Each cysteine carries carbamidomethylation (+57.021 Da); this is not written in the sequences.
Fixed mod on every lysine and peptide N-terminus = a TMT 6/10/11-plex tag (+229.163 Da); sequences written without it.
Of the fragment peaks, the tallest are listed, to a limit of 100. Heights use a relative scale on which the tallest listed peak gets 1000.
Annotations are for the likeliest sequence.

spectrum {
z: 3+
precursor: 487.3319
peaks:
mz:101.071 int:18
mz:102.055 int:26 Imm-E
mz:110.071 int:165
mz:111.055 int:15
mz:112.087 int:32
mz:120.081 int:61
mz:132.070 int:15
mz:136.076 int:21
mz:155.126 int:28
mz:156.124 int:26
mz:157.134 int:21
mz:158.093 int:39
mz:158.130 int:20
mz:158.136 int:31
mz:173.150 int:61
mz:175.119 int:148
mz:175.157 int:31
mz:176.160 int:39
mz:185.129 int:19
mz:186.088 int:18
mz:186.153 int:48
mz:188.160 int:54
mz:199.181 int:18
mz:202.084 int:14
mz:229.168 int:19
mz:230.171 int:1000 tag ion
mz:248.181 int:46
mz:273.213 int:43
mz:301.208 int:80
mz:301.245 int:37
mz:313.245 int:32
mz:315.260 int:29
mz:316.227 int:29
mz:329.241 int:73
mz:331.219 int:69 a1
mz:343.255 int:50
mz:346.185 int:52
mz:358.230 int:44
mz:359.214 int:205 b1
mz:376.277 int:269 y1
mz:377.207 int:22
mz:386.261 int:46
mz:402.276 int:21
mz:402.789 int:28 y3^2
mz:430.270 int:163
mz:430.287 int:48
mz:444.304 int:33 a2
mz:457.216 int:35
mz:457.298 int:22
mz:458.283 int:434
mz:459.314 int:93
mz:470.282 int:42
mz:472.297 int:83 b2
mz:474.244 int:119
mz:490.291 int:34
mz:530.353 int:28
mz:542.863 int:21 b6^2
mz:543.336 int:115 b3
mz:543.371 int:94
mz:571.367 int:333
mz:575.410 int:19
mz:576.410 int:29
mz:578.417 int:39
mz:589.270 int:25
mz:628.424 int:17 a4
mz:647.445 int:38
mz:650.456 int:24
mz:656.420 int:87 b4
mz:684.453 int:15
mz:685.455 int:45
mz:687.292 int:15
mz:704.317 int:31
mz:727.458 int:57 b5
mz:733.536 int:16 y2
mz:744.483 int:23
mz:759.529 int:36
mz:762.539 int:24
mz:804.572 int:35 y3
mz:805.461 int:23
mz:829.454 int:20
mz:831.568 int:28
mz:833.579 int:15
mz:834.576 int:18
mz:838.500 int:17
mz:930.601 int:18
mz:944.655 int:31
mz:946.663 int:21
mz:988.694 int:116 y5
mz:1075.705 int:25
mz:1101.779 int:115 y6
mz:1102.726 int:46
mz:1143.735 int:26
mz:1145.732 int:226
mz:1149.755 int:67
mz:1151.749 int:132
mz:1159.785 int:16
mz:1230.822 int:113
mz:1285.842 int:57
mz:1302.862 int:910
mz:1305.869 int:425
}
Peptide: EIALAKK (confidence 50%); else ELALAKK (confidence 50%)
Neutral mass: 1458.974 Da

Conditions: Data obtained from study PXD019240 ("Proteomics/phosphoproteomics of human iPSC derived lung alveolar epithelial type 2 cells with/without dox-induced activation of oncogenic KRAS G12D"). Sample species: Homo sapiens. Experimental condition: strain: iPSC line with NKX2-1 GFP and SFTPC tdTomato reporters; material: iPSC-derived alveolar epithelial type 2 cells; genotype: doxycycline-inducible KRAS G12D in AAVS1; extract: whole proteome; tmt mix: doxycycline vs vehicle. Digestion: trypsin. Instrument | Q Exactive HF-X. The software merged each recognised isotope cluster into one peak at charge 1.